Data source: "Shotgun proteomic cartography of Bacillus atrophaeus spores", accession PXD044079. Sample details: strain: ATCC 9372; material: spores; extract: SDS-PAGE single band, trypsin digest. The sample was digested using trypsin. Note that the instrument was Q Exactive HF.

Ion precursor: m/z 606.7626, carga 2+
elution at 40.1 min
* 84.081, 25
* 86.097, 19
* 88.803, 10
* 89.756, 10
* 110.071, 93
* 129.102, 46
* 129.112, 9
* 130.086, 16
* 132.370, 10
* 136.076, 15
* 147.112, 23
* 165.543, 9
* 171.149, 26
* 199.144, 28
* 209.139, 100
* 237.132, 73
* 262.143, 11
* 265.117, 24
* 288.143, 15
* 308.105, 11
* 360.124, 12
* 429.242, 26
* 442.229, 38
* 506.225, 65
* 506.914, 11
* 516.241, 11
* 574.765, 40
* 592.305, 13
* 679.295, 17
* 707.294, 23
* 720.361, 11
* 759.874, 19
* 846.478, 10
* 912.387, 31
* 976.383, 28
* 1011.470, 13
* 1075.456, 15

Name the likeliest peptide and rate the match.
HVC(cam)FYPM(ox)DK
Certainty: almost certain
Next best: none

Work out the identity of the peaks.
K-NH3 immonium (84.081), H immonium (110.071), y1-H2O (129.102), y1-NH3 (130.086), Y immonium (136.076), y1 (147.112), a2 (209.139), b2 (237.132), y2 (262.143), int. C(cam)F (308.105), int. PM(ox)D (360.124), y4-CH4SO (442.229), y4 (506.225), a5 (679.295), b5 (707.294), y7-CH4SO (912.387), y7 (976.383), y8 (1075.456)

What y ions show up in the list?
y1, y2, y4, y7 and y8.

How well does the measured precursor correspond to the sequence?
A theoretical m/z of 606.7625 puts the error at +0.2 ppm.

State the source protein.
Coproheme decarboxylase (chdC, A0ABN3ZEB8), residues 146 to 154.

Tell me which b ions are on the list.
b2 and b5.